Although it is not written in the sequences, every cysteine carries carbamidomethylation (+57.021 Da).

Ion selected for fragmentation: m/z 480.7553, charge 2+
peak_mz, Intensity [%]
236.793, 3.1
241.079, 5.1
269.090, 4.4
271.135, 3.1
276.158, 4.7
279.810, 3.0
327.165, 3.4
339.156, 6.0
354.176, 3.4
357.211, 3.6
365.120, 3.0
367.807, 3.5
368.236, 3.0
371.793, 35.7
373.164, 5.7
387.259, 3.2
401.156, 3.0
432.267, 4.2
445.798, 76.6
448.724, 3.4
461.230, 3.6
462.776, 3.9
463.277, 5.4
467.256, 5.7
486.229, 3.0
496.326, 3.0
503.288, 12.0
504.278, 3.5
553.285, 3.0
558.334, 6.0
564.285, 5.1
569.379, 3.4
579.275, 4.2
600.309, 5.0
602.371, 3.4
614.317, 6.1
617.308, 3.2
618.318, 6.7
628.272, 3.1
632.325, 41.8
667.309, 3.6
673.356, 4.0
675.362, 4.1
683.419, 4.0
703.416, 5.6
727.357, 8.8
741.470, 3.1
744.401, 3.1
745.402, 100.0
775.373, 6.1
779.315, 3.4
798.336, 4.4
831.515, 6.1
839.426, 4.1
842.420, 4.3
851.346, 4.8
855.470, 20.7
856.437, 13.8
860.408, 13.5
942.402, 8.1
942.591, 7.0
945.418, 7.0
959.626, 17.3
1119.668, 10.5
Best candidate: SQIELNEK (firm)
PTMs: none
Molecular formula: C40H69N11O16
Error: +3.8 ppm
Explained intensity: 34%
Bond coverage: 4 of 7
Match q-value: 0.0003
Protein match: Transcriptional regulator, TetR family (Fjoh_4901, A5FA63)
Measured neutral mass: 959.496 Da
Peak identities:
y2+ 276.158
y4+ 503.288
y5-H2O+ 614.317
y5+ 632.325
y6+ 745.402
y7-H2O+ 855.470
y7-NH3+ 856.437

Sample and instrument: The biological material was derived from Flavobacterium johnsoniae. Enzyme used for proteolysis: trypsin. Instrument | timsTOF Pro.